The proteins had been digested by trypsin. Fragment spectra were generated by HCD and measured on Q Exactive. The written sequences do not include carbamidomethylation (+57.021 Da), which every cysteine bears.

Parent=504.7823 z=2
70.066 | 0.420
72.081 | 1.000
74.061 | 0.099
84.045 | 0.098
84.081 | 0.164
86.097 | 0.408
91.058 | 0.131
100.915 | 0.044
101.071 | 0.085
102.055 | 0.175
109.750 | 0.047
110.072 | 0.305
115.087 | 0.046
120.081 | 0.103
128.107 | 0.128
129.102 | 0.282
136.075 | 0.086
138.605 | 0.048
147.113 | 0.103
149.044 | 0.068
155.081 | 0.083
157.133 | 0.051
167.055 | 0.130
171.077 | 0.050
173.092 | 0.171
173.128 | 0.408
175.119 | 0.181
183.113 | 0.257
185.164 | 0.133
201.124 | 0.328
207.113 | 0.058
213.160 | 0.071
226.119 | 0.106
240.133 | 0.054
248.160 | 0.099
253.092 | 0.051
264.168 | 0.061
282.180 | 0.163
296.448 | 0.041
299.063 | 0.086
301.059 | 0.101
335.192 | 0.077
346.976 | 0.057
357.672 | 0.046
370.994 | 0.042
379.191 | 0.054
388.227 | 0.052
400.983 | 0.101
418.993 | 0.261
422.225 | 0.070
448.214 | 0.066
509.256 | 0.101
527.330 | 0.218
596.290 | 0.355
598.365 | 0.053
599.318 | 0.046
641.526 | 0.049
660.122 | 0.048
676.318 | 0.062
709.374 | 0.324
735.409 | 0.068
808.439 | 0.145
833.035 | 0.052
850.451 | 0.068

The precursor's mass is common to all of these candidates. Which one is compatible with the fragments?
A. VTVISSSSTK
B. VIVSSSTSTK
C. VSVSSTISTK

(A)
b and y ions matched: 9 for A, 4 for B and 3 for C.

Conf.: 99%
Peak assignments: 72.081 = imm. V; 74.061 = imm. T; 84.081 = imm. K-NH3; 86.097 = imm. L/I; 129.102 = y1-H2O; 147.113 = y1; 173.128 = a2; 183.113 = b2-H2O; 185.164 = int VI-CO; 201.124 = b2; 213.160 = int VI; 248.160 = y2; 282.180 = b3-H2O; 335.192 = y3; 422.225 = y4; 509.256 = y5; 596.290 = y6; 709.374 = y7; 808.439 = y8